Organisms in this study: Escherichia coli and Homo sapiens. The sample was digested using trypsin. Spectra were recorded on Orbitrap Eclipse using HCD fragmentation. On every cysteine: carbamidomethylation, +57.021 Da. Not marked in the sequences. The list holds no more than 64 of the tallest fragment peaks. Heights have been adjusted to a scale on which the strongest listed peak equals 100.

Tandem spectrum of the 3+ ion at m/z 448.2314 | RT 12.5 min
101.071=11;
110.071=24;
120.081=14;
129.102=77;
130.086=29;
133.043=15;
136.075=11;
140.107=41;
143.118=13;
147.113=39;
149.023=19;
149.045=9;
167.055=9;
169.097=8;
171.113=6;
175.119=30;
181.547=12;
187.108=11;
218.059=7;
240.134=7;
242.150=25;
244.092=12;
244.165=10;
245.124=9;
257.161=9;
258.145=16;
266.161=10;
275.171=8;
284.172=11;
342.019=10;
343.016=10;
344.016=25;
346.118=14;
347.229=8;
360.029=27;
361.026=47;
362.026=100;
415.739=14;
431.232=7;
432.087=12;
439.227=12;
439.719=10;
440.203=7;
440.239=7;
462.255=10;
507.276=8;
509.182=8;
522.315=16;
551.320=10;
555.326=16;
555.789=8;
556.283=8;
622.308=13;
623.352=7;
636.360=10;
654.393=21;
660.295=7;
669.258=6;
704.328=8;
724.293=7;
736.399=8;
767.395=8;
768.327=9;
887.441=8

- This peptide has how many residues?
  The peptide has 11 residues.

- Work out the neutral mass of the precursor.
  It is 1341.672 Da, since (m/z − 1.00728) × 3 gives that value.

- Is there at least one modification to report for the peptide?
  Yes, it is modified: deamidation on N8.

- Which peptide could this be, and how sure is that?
  VDQICHKN(deam)SIK
Certainty: 98%
Alternatives: none

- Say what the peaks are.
    147.113 y1 +K
  347.229 y3 +SI
  462.255 y4 +N(deam)
  887.441 y7 +CHK
  622.308 y10++ +DQI
  129.102 y1-H2O
  130.086 y1-NH3
  555.789 y9-H2O++
  556.283 y9-NH3++
  187.108 a2
  101.071 imm. Q
  110.071 imm. H
  133.043 imm. C(cam)

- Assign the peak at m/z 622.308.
  You are looking at y10++ at m/z 622.308, which corresponds to the last 10 residues (DQICHKNSIK), charge 2+.